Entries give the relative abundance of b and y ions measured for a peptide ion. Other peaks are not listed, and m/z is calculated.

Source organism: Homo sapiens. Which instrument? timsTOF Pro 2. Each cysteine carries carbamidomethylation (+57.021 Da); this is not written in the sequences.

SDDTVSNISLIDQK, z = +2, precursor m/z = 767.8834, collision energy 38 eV
318.093;80% <b3>
390.198;37% <y3>
419.141;85% <b4>
816.483;100% <y7>
1017.557;65% <y9>

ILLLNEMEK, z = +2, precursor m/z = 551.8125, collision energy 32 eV
407.196;43% <y3>
536.238;47% <y4>
650.281;46% <y5>
763.365;100% <y6>
876.450;63% <y7>
989.534;29% <y8>

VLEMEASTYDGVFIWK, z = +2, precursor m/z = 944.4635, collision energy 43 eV
333.192;100% <y2>
602.285;75% <b5>
760.355;59% <b7>
1027.525;49% <y8>
1128.572;67% <y9>
1215.604;67% <y10>
1295.582;74% <b12>
1415.684;68% <y12>

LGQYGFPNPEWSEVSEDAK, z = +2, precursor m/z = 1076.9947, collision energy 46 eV
333.177;36% <y3>
462.219;100% <y4>
462.235;49% <b4>
549.251;38% <y5>
666.325;60% <b6>
864.395;51% <y8>
877.420;18% <b8>
1050.474;44% <y9>
1276.569;28% <y11>
1487.665;26% <y13>

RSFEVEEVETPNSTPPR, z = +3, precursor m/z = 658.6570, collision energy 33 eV
369.224;27% <y3>
374.685;55% <b6++>
384.704;61% <y7++>
435.227;27% <y8++>
488.740;51% <b8++>
520.251;51% <b4>
553.262;60% <b9++>
557.304;33% <y5>
603.786;70% <b10++>
619.320;45% <b5>
671.347;100% <y6>
748.362;45% <b6>
768.400;66% <y7>
869.448;41% <y8>
877.405;56% <b7>
976.473;93% <b8>
998.490;41% <y9>
1097.559;44% <y10>
1105.516;36% <b9>
1206.564;17% <b10>